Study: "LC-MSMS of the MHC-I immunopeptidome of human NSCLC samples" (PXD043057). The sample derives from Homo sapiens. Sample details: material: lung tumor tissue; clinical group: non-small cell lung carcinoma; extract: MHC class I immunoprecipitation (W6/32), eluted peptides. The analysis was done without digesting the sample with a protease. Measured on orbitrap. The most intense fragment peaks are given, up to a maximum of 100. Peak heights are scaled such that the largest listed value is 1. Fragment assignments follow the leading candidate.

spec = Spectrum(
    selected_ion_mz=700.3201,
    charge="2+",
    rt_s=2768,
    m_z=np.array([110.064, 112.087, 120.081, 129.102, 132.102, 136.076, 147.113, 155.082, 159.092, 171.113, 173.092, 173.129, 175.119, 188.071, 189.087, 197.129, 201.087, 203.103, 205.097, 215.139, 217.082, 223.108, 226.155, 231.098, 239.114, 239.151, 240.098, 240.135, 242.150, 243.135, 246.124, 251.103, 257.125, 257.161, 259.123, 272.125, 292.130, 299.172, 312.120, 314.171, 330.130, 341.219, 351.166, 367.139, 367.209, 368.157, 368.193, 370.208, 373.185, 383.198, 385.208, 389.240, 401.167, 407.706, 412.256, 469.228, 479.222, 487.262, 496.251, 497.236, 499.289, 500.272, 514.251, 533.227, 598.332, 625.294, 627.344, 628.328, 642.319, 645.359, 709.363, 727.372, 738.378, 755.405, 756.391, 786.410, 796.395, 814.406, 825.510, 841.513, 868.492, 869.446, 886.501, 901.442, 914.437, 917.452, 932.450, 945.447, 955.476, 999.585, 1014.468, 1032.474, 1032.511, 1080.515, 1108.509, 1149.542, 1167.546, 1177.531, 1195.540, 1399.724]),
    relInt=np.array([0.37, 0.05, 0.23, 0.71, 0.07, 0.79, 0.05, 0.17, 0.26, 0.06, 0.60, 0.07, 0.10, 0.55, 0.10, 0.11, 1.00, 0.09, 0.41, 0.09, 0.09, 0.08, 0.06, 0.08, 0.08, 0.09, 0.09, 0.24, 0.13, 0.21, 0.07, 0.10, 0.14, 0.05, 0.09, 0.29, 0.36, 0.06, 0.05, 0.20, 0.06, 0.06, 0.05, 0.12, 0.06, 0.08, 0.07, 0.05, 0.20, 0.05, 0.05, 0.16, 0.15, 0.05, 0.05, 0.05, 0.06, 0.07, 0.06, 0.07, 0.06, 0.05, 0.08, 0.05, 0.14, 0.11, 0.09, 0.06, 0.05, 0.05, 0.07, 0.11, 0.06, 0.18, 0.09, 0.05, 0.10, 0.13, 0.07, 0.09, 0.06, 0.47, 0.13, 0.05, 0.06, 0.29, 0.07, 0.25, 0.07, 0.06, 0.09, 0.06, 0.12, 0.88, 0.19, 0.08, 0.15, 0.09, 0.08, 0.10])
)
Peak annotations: 112.087 Imm-R-NH3; 136.076 Imm-Y; 159.092 Imm-W; 189.087 a(2); 205.097 y(1); 217.082 b(2); 292.130 y(2); 373.185 b(3); 407.706 b(7)++; 598.332 b(5); 709.363 b(6)-H2O; 727.372 b(6); 786.410 a(7); 796.395 b(7)-H2O; 814.406 b(7); 917.452 a(8); 945.447 b(8); 1080.515 a(9); 1108.509 b(9); 1167.546 a(10); 1177.531 b(10)-H2O; 1195.540 b(10)
Proposed sequence: SERPKESMYSW [near certain, 99%]
Modified residues: none; Monoisotopic mass: 1398.6238 Da; Precursor mass error: +1.3 ppm; Matched intensity: 32%; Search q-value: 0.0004; Taxon: Homo sapiens; Order not fixed by the main ion series: S1-E2, P4-K5
Likely co-fragmented peptide: AEAELLQQQKEL/2 at m/z 700.38, with 132.102 y(1); 201.087 b(2); 272.125 b(3); 389.240 y(3); 401.167 b(4); 514.251 b(5); 645.359 y(5); 886.501 y(7); 999.585 y(8)